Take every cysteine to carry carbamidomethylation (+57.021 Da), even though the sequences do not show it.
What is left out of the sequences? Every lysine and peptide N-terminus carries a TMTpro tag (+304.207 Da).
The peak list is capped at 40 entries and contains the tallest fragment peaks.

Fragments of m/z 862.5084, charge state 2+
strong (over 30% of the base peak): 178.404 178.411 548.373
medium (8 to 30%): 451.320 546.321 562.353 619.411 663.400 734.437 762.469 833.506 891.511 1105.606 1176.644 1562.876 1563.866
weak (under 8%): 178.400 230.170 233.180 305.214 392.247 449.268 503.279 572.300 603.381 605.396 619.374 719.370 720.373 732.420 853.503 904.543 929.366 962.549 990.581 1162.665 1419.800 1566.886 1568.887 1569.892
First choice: SGLTVEVDAPK
How sure: 99%
Other contenders: none
Calculated mass: 1723.0013 Da
Matched intensity: 45%
Bond coverage: 10 of 10
Protein match: Keratin, type I cytoskeletal 18 (KRT18, P05783)
Protein's organism: Homo sapiens
Precursor neutral mass: 1723.002 Da
Termini: one end was not made by the enzyme
Residues the ladder does not order: none
What each peak is: 305.21 -> tag ion; 392.25 -> b1; 449.27 -> b2; 451.32 -> y1; 548.37 -> y2; 562.35 -> b3; 619.41 -> y3; 663.40 -> b4; 734.44 -> y4; 762.47 -> b5; 833.51 -> y5; 853.50 -> p-H2O++; 891.51 -> b6; 962.55 -> y6; 990.58 -> b7; 1105.61 -> b8; 1162.67 -> y8; 1176.64 -> b9

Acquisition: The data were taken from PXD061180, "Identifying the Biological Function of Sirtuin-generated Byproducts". Organism: Homo sapiens. Recorded for this sample: strain: HCT116; material: cell lysate; extract: soluble fraction after 48-58 °C heat gradient; multiplexed treatments: water control, O-acetyl-ADP-ribose, ADP-ribose, nicotinamide, NAD, AMP (1 mM each). Proteolysis: trypsin. Instrument = Orbitrap Fusion Lumos; fragmentation = HCD.